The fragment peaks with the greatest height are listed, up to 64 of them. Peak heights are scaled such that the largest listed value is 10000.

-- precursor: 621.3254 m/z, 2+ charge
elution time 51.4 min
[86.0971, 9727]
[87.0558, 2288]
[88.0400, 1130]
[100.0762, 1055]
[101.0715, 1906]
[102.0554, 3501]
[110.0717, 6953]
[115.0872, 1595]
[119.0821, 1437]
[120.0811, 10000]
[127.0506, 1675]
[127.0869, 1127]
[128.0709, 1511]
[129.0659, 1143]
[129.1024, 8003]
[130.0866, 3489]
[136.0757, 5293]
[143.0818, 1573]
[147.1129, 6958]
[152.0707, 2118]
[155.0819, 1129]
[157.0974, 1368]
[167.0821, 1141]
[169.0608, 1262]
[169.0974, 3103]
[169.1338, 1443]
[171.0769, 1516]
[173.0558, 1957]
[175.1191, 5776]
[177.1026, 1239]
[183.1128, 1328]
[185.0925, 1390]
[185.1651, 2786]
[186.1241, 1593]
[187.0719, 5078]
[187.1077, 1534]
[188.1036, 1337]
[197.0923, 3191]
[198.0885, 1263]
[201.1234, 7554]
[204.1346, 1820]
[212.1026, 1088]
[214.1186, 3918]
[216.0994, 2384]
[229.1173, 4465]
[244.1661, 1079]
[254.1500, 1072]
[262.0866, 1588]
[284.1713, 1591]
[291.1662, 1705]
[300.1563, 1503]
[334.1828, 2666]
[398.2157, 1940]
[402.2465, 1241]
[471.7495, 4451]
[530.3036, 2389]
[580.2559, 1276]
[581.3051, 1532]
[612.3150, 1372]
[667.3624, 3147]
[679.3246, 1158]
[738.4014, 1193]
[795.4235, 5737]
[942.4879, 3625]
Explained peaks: 175.12 (y1 +R) | 402.25 (y3 +VQ) | 530.30 (y4 +Q) | 667.36 (y5 +H) | 334.18 (y5++) | 738.40 (y6 +A) | 795.42 (y7 +G) | 398.22 (y7++) | 942.49 (y8 +F) | 471.75 (y8++) | 187.07 (b2 +EG) | 300.16 (b3 +L) | 169.06 (b2-H2O) | 102.06 (a1) | 612.32 (p-H2O++) | 129.07 (internal GA) | 86.10 (imm. L/I) | 101.07 (imm. Q) | 110.07 (imm. H) | 120.08 (imm. F)
Possible sequences:
* EGLFGAHQVQR: confident, 99%
Modifications: none | Formula: C54H84N18O16 | Explained intensity: 43% | Bond coverage: 8 of 10 | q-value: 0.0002 | From protein: Spectrin alpha chain (spc-1, Q21408) | Location: 266-276 | Organism: Caenorhabditis elegans | Neutral mass: 1240.636 Da | Order not shown by the fragments: E1-G2, V9-Q10

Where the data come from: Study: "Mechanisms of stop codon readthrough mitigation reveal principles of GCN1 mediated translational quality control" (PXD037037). Organisms in this study: Caenorhabditis elegans and Homo sapiens. The protease here was trypsin. Instrument: Q Exactive HF, HCD.